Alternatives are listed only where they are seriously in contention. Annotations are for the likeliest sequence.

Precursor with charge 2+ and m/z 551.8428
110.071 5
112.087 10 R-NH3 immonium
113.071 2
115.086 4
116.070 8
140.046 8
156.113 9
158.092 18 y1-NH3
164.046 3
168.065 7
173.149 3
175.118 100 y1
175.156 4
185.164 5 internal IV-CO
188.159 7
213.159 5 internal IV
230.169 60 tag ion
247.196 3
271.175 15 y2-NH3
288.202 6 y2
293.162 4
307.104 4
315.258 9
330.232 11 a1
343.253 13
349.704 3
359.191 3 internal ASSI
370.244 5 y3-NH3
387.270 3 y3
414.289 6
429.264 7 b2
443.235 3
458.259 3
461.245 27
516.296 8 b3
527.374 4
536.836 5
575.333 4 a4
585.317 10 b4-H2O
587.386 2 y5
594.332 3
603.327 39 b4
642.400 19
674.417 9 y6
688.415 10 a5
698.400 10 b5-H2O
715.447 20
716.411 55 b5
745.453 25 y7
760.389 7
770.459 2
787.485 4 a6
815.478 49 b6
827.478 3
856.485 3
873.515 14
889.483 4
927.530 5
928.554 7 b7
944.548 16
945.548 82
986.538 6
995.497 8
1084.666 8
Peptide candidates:
1. (tmt)-QASSIVIR 0.99
Mass error: +0.1 ppm
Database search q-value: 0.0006
Taxon: Nematostella vectensis
Residues whose order the peaks leave open: none

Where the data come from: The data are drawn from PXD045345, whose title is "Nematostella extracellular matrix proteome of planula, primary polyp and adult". Origin (species): Nematostella vectensis. Experimental condition: material: decellularized mesoglea (extracellular matrix). Digestion enzyme: trypsin. Source instrument: Q Exactive.